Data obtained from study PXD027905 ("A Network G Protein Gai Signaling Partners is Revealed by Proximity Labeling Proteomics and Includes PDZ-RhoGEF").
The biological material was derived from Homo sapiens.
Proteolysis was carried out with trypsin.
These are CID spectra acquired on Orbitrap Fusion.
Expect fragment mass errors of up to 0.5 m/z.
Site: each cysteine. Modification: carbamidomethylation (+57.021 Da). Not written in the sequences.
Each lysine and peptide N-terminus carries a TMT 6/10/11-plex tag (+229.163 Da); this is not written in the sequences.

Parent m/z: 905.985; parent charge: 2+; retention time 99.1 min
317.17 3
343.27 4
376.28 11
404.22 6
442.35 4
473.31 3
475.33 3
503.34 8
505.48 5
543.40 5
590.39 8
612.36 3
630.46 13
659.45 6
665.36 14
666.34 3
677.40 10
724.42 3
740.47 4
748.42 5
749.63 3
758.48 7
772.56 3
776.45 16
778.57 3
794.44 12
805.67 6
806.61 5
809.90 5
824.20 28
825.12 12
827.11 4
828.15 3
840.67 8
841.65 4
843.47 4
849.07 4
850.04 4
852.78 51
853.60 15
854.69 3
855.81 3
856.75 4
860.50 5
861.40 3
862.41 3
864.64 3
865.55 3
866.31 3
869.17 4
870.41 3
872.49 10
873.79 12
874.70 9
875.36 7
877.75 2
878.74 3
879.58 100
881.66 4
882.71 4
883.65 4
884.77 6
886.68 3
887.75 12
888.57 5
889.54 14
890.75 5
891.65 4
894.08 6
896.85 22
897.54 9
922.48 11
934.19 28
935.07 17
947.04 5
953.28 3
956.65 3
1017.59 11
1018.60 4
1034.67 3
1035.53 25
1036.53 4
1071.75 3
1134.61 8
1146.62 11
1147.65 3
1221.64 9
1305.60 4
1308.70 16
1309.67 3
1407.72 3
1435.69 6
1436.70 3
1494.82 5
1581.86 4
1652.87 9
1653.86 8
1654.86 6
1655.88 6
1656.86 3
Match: SSVSSVLQECEK
Match probability: 0.99
Mods: only the fixed ones
Formula: C70[13C]8H133N17[15N]2O27S
Theoretical neutral mass: 1809.9548 Da
Explained intensity: 32%
Bond coverage: 11 of 11
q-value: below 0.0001
Protein match: Protein mono-ADP-ribosyltransferase PARP14 (PARP14, Q460N5)
Residues: 1309-1320
Residues whose order the peaks leave open: none
Marked peaks: 1035.53 is y6; 896.85 is precursor-H2O 2+; 776.45 is b6; 1308.70 is y9; 665.36 is y3; 889.54 is b7; 794.44 is y4; 1017.59 is b8; 922.48 is y5; 1146.62 is b9; 376.28 is y1 or a2; 677.40 is b5; 1221.64 is y8; 1134.61 is y7; 503.34 is b3; 590.39 is b4; 758.48 is b6-H2O; 659.45 is b5-H2O; 1435.69 is b11; 404.22 is b2; 505.48 is y2; 1494.82 is y11; 1036.53 is y6 isotope; 317.17 is b1; 475.33 is a3; 666.34 is y3 isotope; 1147.65 is b9 isotope; 1309.67 is y9 isotope; 1436.70 is b11 isotope